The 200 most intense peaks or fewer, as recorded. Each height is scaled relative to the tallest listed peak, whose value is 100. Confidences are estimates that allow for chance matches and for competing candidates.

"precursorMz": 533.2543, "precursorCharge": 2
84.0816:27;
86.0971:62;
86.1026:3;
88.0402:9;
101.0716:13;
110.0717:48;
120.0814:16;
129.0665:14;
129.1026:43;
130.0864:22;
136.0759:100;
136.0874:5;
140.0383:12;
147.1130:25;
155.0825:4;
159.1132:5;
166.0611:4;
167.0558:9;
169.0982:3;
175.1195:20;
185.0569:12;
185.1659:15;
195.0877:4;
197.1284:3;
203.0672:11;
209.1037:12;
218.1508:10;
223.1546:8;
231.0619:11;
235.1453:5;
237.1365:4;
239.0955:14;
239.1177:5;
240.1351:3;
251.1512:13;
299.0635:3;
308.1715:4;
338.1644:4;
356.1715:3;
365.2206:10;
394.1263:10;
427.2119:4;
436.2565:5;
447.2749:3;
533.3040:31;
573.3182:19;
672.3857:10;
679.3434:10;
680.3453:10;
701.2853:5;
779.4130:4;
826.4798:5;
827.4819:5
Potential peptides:
* DDYVHAFAK 99%
Modified residues: none
Molecular formula: C49H68N12O15
Calculated mass: 1064.4927 Da
Error: +1.3 ppm
Backbone bonds with an ion: 7 of 8
Observed mass: 1064.494 Da
Order not fixed by the main ion series: none
Identified fragments: 84.0816 -> K-NH3 immonium, 88.0402 -> a1+, 110.0717 -> H immonium, 120.0814 -> F immonium, 129.1026 -> y1-H2O+, 130.0864 -> y1-NH3+, 136.0759 -> Y immonium, 147.1130 -> y1+, 203.0672 -> a2+, 209.1037 -> internal HA, 218.1508 -> y2+, 231.0619 -> b2+, 237.1365 -> internal VH, 308.1715 -> internal VHA, 356.1715 -> internal HAF, 365.2206 -> y3+, 394.1263 -> b3+, 427.2119 -> internal HAFA, 436.2565 -> y4+, 573.3182 -> y5+, 672.3857 -> y6+, 701.2853 -> b6+

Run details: The sample was obtained from Microbacterium sp. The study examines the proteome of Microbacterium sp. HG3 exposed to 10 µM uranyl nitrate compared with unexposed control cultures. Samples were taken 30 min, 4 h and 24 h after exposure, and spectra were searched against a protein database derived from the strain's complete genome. Sample details: strain: HG3. Proteolytic enzyme: trypsin. Spectra were acquired on Q Exactive HF.